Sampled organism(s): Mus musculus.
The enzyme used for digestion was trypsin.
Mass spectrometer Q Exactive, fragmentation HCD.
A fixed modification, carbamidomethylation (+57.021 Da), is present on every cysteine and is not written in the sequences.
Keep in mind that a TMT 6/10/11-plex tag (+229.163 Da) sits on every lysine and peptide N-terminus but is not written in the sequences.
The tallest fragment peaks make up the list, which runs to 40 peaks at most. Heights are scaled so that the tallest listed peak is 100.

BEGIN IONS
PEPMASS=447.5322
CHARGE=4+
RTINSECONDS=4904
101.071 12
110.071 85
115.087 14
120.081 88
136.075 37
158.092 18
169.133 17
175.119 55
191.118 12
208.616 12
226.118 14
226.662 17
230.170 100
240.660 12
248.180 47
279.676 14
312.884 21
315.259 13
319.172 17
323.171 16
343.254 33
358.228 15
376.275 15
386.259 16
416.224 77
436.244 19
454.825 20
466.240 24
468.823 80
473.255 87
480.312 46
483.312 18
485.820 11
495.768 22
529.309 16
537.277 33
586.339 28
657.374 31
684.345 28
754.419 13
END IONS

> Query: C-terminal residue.
Arginine, written R.

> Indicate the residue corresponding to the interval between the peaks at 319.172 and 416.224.
The step is 97.052; proline (P) has residue mass 97.053 and matches it.

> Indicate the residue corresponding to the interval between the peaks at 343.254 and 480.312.
The distance between the peaks is 137.058, which fits the residue mass of histidine (H), 137.059.

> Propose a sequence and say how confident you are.
IHVKPPQLPSGR
Reliability: 0.99
Next best: none close

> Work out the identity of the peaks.
175.119: y1
319.172: y3
416.224: y4
208.616: y4++
529.309: y5
754.419: y7
343.254: b1
480.312: b2
240.660: b2++
468.823: b4++
312.884: b4+++
158.092: y1-NH3
315.259: a1
226.118: int(PQ)
323.171: int(PPQ)
101.071: imm Q
110.071: imm H
230.170: intact tag

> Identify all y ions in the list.
y1, y3, y4, y5 and y7.